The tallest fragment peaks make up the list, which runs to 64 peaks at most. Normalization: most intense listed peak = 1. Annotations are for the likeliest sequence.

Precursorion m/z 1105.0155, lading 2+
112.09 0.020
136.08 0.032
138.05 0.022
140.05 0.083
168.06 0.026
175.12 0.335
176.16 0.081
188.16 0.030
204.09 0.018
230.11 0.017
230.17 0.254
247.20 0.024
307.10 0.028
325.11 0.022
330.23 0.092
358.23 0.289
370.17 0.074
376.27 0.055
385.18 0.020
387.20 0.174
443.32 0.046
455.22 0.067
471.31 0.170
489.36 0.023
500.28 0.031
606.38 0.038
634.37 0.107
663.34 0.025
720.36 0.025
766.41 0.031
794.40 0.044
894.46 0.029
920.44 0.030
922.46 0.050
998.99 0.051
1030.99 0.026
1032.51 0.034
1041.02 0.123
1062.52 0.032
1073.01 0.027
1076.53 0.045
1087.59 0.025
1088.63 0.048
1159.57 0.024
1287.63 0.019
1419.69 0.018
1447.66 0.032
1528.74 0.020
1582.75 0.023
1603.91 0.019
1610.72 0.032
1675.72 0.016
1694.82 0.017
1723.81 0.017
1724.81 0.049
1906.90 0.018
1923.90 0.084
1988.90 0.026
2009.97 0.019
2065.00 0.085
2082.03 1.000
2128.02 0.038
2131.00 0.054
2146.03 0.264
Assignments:
175.12 → y1
387.20 → y3
500.28 → y4
663.34 → y5
358.23 → b1
471.31 → b2
634.37 → b3
794.40 → b4
922.46 → b5
370.17 → y3-NH3
920.44 → y8-CH4SO
1076.53 → y10-CH4SO
1062.52 → b7-CH4SO
330.23 → a1
443.32 → a2
606.38 → a3
766.41 → a4
894.46 → a5
1073.01 → precursor-CH4SO 2+
112.09 → imm(R-NH3)
136.08 → imm(Y)
230.17 → cleaved tag
Match: [TMT6plex]-QLYC[Carbamidomethyl]QM[Oxidation]GVSSM[Oxidation]YIPDR, secure, 99%
Mass error: -2.3 ppm
Bonds covered: 9 of 15
Source protein: Integrin alpha-2 domain-containing protein (NEMVEDRAFT_v1g238305, A7RHH6)
Location: 191-206
Observed mass: 2208.016 Da
Order taken from the database: M6-M11, P14-D15

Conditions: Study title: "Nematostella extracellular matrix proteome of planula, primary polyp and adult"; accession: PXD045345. Origin (species): Nematostella vectensis. The sample: material: decellularized mesoglea (extracellular matrix). The digestion used trypsin. Run on Q Exactive.